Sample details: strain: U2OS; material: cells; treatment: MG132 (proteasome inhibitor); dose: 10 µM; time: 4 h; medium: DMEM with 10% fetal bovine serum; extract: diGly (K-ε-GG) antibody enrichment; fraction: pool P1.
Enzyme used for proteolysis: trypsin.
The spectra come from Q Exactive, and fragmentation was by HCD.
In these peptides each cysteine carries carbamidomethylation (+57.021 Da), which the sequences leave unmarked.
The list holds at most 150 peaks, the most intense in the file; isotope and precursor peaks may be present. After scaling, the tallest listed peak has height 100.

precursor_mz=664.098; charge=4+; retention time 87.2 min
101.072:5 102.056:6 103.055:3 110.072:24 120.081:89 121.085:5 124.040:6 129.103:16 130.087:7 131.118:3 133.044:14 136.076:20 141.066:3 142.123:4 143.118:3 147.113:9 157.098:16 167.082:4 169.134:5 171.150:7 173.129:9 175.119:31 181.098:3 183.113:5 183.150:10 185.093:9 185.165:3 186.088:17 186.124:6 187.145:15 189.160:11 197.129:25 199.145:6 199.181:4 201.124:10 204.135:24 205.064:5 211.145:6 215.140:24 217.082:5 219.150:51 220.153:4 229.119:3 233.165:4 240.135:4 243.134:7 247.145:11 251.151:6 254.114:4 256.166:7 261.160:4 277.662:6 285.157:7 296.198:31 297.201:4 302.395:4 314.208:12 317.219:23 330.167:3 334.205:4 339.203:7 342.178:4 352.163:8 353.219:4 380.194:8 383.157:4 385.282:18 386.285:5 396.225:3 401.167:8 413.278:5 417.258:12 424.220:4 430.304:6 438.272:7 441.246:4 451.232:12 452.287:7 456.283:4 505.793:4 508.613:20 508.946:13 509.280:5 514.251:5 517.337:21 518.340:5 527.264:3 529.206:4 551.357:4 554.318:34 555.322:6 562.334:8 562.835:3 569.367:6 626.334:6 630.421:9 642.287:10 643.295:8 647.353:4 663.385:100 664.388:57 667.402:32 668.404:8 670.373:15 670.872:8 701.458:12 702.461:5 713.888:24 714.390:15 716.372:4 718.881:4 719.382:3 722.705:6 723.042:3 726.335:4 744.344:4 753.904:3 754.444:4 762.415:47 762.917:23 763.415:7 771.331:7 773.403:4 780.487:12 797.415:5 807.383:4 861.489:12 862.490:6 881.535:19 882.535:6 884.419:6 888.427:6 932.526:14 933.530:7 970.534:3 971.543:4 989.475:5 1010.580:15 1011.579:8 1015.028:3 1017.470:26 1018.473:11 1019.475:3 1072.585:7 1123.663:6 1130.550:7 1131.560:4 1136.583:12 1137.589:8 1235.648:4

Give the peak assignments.
- y1, 175.119
- y2, 417.258
- y3, 554.318
- y3++, 277.662
- y4, 667.402
- y4++, 334.205
- y5, 780.487
- y6, 881.535
- y7, 1010.580
- y7++, 505.793
- y8, 1123.663
- y8++, 562.334
- y10++, 670.373
- y11++, 713.888
- y12++, 762.415
- y12+++, 508.613
- b2, 247.145
- b5, 626.334
- b6, 773.403
- b7, 888.427
- b8, 1017.470
- b9, 1130.550
- y12-NH3++, 753.904
- a2, 219.150
- a8, 989.475
- internal PS-CO, 157.098
- internal PS-H2O, 167.082
- internal LP-CO, 183.150
- internal PS, 185.093
- internal VE-CO, 201.124
- internal LP, 211.145
- internal SE, 217.082
- internal VE, 229.119
- internal EL, 243.134
- internal LH, 251.151
- internal SEL, 330.167
- internal ELH, 380.194
- internal PSSE, 401.167
- internal PSSEL, 514.251
- internal ELHF, 527.264
- internal HFDE, 529.206
- internal PSSELE, 643.295
- imm E, 102.056
- imm H, 110.072
- imm F, 120.081
- imm F iso1, 121.085
- a2 iso1, 220.153
- y12+++ iso1, 508.946
- y12+++ iso2, 509.280
- y3 iso1, 555.322
- y8++ iso1, 562.835
- y4 iso1, 668.404
- y10++ iso1, 670.872
- y11++ iso1, 714.390
- y12++ iso1, 762.917
- y12++ iso2, 763.415
- y6 iso1, 882.535
- y7 iso1, 1011.579
- b8 iso1, 1018.473
- b8 iso2, 1019.475
- b9 iso1, 1131.560

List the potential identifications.
FVELHFDELPSSELETILHK(+114.04)R
ID confidence: 0.99
Further peaks fit a co-eluting peptide: ITVVGVGQVGM(+15.99)ACAISILGK, charge 3, m/z 663.70; its peaks: y1 147.113, y2 204.135, b2 215.140, b3 314.208, y3 317.219, b4 413.278, y4 430.304, y5 517.337, b6 569.367, y6 630.421, y7 701.458, b8 754.444, y8 861.489, y9 932.526, y11 1136.583, y12 1235.648